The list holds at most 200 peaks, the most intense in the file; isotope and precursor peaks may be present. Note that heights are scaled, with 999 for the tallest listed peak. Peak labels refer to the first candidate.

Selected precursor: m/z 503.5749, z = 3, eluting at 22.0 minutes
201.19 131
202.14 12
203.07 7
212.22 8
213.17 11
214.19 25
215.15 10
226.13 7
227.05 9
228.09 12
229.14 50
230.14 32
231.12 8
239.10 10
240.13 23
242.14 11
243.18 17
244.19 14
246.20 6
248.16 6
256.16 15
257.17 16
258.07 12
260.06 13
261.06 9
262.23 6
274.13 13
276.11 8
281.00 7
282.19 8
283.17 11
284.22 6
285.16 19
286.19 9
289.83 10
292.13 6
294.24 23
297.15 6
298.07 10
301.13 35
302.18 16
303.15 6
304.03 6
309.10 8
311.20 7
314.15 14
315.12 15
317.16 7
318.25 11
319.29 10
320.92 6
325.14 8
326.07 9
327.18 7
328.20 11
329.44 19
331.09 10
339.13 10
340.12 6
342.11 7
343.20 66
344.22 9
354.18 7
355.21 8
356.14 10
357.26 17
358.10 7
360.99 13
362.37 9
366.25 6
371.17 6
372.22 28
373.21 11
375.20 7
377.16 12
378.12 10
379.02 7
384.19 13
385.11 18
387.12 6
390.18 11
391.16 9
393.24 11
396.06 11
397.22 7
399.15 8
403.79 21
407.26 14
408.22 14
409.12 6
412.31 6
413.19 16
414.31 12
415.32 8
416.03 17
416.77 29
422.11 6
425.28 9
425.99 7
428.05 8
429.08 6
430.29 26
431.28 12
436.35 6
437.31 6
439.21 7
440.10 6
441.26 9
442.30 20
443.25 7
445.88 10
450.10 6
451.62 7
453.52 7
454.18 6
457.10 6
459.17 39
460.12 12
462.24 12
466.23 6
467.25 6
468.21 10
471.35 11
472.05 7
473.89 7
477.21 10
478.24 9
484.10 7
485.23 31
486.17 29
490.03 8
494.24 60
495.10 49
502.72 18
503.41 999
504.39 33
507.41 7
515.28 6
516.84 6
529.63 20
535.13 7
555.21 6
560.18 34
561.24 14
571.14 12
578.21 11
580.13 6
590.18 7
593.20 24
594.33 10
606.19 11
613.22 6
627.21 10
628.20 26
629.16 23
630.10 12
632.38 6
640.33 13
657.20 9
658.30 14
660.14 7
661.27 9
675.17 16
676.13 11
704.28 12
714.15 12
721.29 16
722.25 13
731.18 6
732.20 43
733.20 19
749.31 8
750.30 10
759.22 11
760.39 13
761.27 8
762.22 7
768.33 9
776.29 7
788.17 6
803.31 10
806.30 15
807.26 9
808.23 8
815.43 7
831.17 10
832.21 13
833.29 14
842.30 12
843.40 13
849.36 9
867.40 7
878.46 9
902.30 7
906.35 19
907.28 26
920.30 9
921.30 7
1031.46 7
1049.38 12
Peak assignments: 248.16 y2 +TK | 390.18 y4 +AA | 477.21 y5 +S | 578.21 y6 +T | 750.30 y8 +GD | 229.14 b2 +DL | 343.20 b3 +N | 442.30 b4 +V | 571.14 b5 +E | 658.30 b6 +S | 759.22 b7 +T | 201.19 a2 | 315.12 a3 | 443.25 b4 M+1
Rank 1: DLNVESTGDTSAATK, high, 99%
Elemental formula: C60H101N17O28
Theoretical neutral mass: 1507.7002 Da
Error: +1.8 ppm
Bond coverage: 10 of 14
Protein: Large ribosomal subunit protein uL18 (rplR, P46899)
Position in protein: 62-76
Neutral mass: 1507.703 Da
Order not fixed by the main ion series: D1-L2, G8-D9, T14-K15

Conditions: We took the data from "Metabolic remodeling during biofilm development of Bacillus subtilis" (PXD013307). Taxon: Bacillus subtilis subsp. subtilis NCIB 3610 = ATCC 6051 = DSM 10. Experimental condition: strain: NCIB 3610; material: pellicle biofilm cells; time: 28 h. Cleavage enzyme: trypsin. Fragmentation | HCD. Fragment tolerance: 0.5 m/z.